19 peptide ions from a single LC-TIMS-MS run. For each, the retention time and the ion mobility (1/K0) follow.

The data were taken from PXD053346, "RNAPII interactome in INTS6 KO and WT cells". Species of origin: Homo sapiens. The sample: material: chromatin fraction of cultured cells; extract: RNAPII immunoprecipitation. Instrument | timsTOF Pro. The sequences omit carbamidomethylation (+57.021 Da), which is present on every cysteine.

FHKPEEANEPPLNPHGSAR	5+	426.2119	11.1	0.772
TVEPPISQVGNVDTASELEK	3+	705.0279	27.1	0.932
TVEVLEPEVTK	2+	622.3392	21.2	0.901
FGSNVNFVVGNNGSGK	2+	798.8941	23.2	1.000
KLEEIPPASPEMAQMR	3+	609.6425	21.8	0.793
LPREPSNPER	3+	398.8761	9.1	0.722
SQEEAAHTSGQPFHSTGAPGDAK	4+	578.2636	9.8	0.876
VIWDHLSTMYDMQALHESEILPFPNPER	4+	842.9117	41.4	1.017
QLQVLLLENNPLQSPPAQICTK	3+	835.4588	39.1	0.948
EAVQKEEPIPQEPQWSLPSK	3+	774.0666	25.5	0.903
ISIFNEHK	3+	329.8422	16.6	0.670
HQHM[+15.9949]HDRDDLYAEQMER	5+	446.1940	10.2	0.767
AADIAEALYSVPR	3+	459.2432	31.2	0.780
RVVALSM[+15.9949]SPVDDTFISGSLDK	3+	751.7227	29.7	0.910
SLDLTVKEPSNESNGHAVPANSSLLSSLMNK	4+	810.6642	31.3	1.071
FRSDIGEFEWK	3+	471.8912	26.7	0.743
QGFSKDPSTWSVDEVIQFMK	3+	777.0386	41.7	0.875
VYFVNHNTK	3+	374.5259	11.0	0.700
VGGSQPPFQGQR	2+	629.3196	12.5	0.872